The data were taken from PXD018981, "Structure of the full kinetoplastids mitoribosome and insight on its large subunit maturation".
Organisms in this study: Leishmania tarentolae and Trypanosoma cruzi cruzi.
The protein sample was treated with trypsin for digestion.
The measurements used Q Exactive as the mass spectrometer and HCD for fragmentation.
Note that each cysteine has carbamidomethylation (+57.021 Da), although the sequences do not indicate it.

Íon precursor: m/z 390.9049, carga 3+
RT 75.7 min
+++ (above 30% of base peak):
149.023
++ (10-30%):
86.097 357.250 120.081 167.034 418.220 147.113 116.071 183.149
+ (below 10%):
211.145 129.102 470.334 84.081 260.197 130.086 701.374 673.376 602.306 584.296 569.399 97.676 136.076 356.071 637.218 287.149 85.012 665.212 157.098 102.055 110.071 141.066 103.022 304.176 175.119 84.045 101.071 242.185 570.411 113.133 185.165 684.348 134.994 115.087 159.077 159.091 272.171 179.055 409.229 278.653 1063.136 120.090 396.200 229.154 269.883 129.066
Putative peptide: FRNPSVLPLK (confidence 99%)
Mods: none
Formula: C55H91N15O13
Calculated mass: 1169.6921 Da
Precursor error: +0.7 ppm
Share of listed intensity explained: 52%
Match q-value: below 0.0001
Protein: Uncharacterized protein (LtaPh_3654300, A0A640KW84)
Protein positions: 24-33
Species: Leishmania tarentolae
Neutral mass: 1169.693 Da
Fragment assignments: 147.113 [y1], 260.197 [y2], 357.250 [y3], 470.334 [y4], 569.399 [y5], 304.176 [b2], 418.220 [b3], 602.306 [b5], 701.374 [b6], 129.102 [y1-H2O], 130.086 [y1-NH3], 242.185 [y2-H2O], 287.149 [b2-NH3], 584.296 [b5-H2O], 684.348 [b6-NH3], 673.376 [a6], 183.149 [int. LP-CO], 211.145 [int. LP], 84.081 [K-NH3 immonium], 86.097 [L/I immonium], 120.081 [F immonium]